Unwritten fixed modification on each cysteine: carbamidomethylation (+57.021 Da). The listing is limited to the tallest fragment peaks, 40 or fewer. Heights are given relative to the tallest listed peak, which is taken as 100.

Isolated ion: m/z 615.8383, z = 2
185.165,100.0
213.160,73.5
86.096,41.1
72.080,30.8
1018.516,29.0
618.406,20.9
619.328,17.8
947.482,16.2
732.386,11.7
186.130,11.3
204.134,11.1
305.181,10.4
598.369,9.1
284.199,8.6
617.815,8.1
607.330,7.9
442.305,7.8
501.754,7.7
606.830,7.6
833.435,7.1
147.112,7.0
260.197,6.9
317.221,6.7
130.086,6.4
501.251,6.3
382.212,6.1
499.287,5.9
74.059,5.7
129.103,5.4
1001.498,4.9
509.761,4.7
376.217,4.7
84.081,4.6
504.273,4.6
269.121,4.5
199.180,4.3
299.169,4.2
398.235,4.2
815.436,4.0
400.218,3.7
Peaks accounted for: 185.165: a2 | 213.160: b2 | 86.096: Imm-L/I | 72.080: Imm-V | 1018.516: y10 | 947.482: y9 | 732.386: y7 | 204.134: y2 | 305.181: y3 | 284.199: b3 | 607.330: precursor-NH3++ | 501.754: y10-NH3++ M+1 | 606.830: precursor-H2O++ | 833.435: y8 | 147.112: y1 | 130.086: y1-NH3 | 501.251: y10-NH3++ | 499.287: b5 | 74.059: Imm-T | 129.103: y1-H2O | 1001.498: y10-NH3 | 509.761: y10++ | 376.217: y4 | 84.081: Imm-K-NH3 | 504.273: y5 | 299.169: LAN internal | 398.235: b4 | 815.436: y8-H2O | 400.218: LANT internal
Ranked matches:
  VLANTLDQATGK - 0.99
Mods: none | Chemical formula: C52H91N15O19 | Calculated mass: 1229.6616 Da | Precursor mass error: +0.4 ppm | Intensity explained: 81% | Backbone bonds with an ion: 9 of 11 | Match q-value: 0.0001 | Order taken from the database: V1-L2, L6-D7

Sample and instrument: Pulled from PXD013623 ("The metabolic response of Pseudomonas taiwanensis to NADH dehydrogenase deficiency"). Sample species: Pseudomonas taiwanensis. Sample details: strain: VLB120; material: cells. The enzyme used for digestion was trypsin. Tandem mass spectra were obtained on 6550 iFunnel Q-TOF LC/MS.